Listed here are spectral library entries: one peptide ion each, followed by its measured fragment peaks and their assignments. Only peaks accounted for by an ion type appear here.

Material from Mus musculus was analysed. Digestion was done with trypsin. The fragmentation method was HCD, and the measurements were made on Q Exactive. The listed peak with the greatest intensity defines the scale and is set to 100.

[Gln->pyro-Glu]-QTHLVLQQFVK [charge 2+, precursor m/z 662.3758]
101.072[12.0] <Imm-Q>
110.072[50.8] <Imm-H>
120.081[52.7] <Imm-F>
129.103[50.3] <y1-18>
130.087[30.0] <y1-17>
147.113[53.7] <y1>
242.150[14.2] <LQ internal>
246.182[19.8] <y2>
251.152[8.0] <HL internal>
322.152[18.6] <a3>
332.139[7.4] <b3-18>
350.147[100.0] <b3>
393.251[13.9] <y3>
402.227[7.2] <b7^2+>
435.236[40.2] <a4>
463.231[80.2] <b4>
517.281[8.3] <LQQF internal>
521.309[14.3] <y4>
534.308[13.7] <a5>
556.339[21.6] <y9^2+>
562.301[66.7] <b5>
649.369[18.3] <y5>
675.385[26.0] <b6>
762.453[73.4] <y6>
785.433[14.6] <b7-18>
803.446[16.3] <b7>
861.522[67.8] <y7>
931.507[25.7] <b8>
974.611[26.6] <y8>
1078.579[13.9] <b9>
P(correct): 0.99

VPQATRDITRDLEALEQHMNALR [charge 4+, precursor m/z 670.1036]
297.157[6.7] <PQA internal>
371.195[41.0] <y6^2+>
426.714[35.6] <y7-17^2+>
435.225[6.1] <y7^2+>
473.284[55.6] <y4>
522.951[7.2] <b14^3+>
604.325[69.8] <y5>
637.335[24.0] <y16^3+>
645.340[17.9] <y22^4+>
665.852[40.3] <precursor-17^4+>
666.098[72.5] <precursor-17^4+ 13C>
666.347[68.1] <precursor-17^4+ 13C2>
692.032[28.3] <b18^3+>
741.384[44.6] <y6>
748.396[14.3] <b13^2+>
768.401[21.6] <b7>
773.724[16.0] <b20^3+>
775.409[7.0] <b14-17^2+>
783.919[20.8] <b14^2+>
797.399[21.6] <b21^3+>
840.460[24.8] <b15^2+>
840.960[30.2] <b15^2+ 13C>
860.110[5.9] <y22^3+>
904.982[100.0] <b16^2+>
969.013[73.0] <b17^2+>
P(correct): 0.99

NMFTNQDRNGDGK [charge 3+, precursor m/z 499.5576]
104.053[6.1] <Imm-M>
120.081[41.9] <Imm-F>
129.103[46.9] <y1-18>
130.087[18.5] <y1-17>
147.113[32.7] <y1>
186.124[6.9] <y2-18>
187.108[15.2] <y2-17>
204.135[71.9] <y2>
218.096[48.2] <a2>
229.064[12.9] <b2-17>
246.091[17.9] <b2>
502.231[24.4] <y9^2+>
552.756[87.7] <y10^2+>
617.287[12.0] <y11-18^2+>
617.781[12.1] <y11-17^2+>
626.289[100.0] <y11^2+>
629.296[6.1] <y6-17>
691.810[11.6] <y12^2+>
1003.453[11.6] <y9>
P(correct): 0.99

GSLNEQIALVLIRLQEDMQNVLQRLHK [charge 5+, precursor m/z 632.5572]
240.134[5.2] <b3-18>
244.093[5.4] <NE internal>
284.172[6.9] <y2>
372.151[8.2] <NEQ internal>
485.236[5.5] <LNEQ internal>
501.231[7.9] <b5>
611.277[7.9] <b6-18>
612.261[11.8] <b6-17>
629.290[21.9] <b6>
674.375[43.3] <y16^3+>
681.421[7.6] <y5>
691.378[6.4] <y11^2+>
712.070[100.0] <y17^3+>
724.359[6.1] <b7-18>
725.348[12.3] <b7-17>
742.374[16.5] <b7>
745.093[84.1] <y18^3+>
782.789[87.9] <y19^3+>
794.501[17.4] <y6>
795.396[5.3] <b8-18>
796.382[11.9] <b8-17>
806.468[58.5] <y20^3+>
813.414[19.4] <b8>
844.161[14.6] <y21^3+>
886.847[5.7] <y22^3+>
893.570[4.6] <y7>
926.502[14.6] <b9>
929.864[4.3] <y23^3+>
1007.609[9.5] <y8>
1067.603[4.1] <y17^2+>
1068.111[6.4] <y17^2+ 13C>
P(correct): 0.99